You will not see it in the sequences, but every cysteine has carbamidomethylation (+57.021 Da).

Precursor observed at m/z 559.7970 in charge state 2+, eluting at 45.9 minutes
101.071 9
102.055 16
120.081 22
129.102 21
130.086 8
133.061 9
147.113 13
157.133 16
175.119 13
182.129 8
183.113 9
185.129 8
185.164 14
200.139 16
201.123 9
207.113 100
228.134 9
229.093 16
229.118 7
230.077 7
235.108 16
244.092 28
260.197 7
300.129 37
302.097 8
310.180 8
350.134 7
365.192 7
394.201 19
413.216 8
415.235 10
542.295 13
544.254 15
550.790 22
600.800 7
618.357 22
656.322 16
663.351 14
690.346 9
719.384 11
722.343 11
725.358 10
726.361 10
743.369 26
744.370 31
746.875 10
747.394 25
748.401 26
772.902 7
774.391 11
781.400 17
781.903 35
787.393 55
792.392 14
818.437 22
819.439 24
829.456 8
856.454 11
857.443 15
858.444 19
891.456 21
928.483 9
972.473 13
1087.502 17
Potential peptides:
#1 QVVEAVQMSK	99%
Modified residues: none | Molecular formula: C47H83N13O16S | Calculated monoisotopic mass: 1117.5801 Da | Mass error: -0.6 ppm | Explained intensity: 19% | Neutral mass: 1117.579 Da
Peak annotations: a1 at 101.071, Imm-E at 102.055, y1-H2O at 129.102, y1-NH3 at 130.086, y1 at 147.113, a2 at 200.139, b2 at 228.134, b3-NH3 at 310.180, y3 at 365.192, parent-H2O²⁺ at 550.790, y6 at 663.351, y7-H2O at 774.391, y7 at 792.392, y8 at 891.456, b9 at 972.473
Probable co-eluting peptide: IADRAESLAETVRDK (3+, m/z 558.63): b2 at 185.129, y5 at 618.357, b7 at 743.369, y6 at 747.394, y7 at 818.437, b8 at 856.454

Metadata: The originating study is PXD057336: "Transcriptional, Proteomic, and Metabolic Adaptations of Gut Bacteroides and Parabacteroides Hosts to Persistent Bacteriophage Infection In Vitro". The proteins had been digested by trypsin. The fragmentation method was HCD, and the measurements were made on Orbitrap Exploris 480.